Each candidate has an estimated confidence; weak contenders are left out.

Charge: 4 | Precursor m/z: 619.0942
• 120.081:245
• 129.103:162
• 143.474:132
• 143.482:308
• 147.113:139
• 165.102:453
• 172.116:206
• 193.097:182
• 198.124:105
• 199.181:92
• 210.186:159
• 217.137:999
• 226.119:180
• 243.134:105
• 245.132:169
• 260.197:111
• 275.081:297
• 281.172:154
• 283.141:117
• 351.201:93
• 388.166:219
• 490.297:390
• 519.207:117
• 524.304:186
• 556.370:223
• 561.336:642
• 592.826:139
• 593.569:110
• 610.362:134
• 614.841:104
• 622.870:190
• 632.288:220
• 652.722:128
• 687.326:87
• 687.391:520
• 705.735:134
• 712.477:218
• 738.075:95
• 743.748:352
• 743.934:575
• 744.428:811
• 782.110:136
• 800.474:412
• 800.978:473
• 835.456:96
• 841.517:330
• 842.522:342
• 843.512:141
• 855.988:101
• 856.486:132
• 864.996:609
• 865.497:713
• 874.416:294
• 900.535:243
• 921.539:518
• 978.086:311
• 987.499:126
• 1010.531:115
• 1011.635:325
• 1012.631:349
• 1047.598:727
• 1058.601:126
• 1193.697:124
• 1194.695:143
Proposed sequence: MINC(cam)LLELLELRVDTVAGTK(cam)K (prob. 70%); alternatively other (prob. 30%)
Ions assigned: y(1)-H2O = 129.103 | y(1) = 147.113 | a(2) = 217.137 | int. LE = 243.134 | b(2) = 245.132 | int. NC(cam) = 275.081 | y(5) 2+ = 281.172 | int. INC(cam) = 388.166 | y(4) = 490.297 | b(4) = 519.207 | y(5) = 561.336 | prec-NH3 4+ = 614.841 | y(11) 2+ = 622.870 | b(5) = 632.288 | y(12) 2+ = 687.391 | y(18) 3+ = 705.735 | y(19) 3+ = 743.748 | y(13) 2+ = 743.934 | y(7)-NH3 = 744.428 | y(14) 2+ = 800.474 | y(14) 2+ 13C = 800.978 | y(15)-H2O 2+ = 855.988 | y(15)-NH3 2+ = 856.486 | y(15) 2+ = 864.996 | y(15) 2+ 13C = 865.497 | b(7) = 874.416 | y(16) 2+ = 921.539 | y(17) 2+ = 978.086 | b(8) = 987.499

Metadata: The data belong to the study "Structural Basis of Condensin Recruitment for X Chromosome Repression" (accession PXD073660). The sample was sourced from Caenorhabditis elegans. The sample: treatment: BS3 cross-linking; dose: 0.5 mM BS3; extract: in-gel trypsin digest of cross-linked bands. Proteins were proteolysed with trypsin. MS/MS acquired on Orbitrap Ascend.